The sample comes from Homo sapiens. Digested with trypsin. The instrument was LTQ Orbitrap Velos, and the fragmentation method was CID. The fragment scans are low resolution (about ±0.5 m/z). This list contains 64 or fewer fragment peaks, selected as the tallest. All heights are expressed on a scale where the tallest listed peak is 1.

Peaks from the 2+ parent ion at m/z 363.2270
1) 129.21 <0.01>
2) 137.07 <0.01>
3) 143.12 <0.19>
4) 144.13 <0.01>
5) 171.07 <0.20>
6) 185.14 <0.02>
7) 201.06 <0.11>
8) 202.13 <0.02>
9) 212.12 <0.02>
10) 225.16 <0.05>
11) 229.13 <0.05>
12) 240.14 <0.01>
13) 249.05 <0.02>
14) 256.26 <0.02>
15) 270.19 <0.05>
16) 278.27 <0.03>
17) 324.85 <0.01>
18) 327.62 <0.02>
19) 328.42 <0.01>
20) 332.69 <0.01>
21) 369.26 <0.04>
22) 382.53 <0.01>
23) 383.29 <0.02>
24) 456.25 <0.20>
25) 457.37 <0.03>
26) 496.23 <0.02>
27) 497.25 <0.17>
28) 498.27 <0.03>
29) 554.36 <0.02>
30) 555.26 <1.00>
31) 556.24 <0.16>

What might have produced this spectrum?
AVVLMGK[Label:13C(6)15N(2)]
P(correct): 99%

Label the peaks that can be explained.
y2+: 212.12
y4+: 456.25
y4++: 229.13
y5+: 555.26
y5++: 278.27
b2+: 171.07
b3+: 270.19
b5-NH3+: 497.25
a2+: 143.12
y4+ iso1: 457.37
b5-NH3+ iso1: 498.27
y5+ iso1: 556.24

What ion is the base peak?
That peak, m/z 555.26, is y5+: the last 5 residues (VLMGK), charge 1+.

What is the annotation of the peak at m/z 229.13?
m/z 229.13 is labelled y4++, which refers to the last 4 residues (LMGK), charge 2+.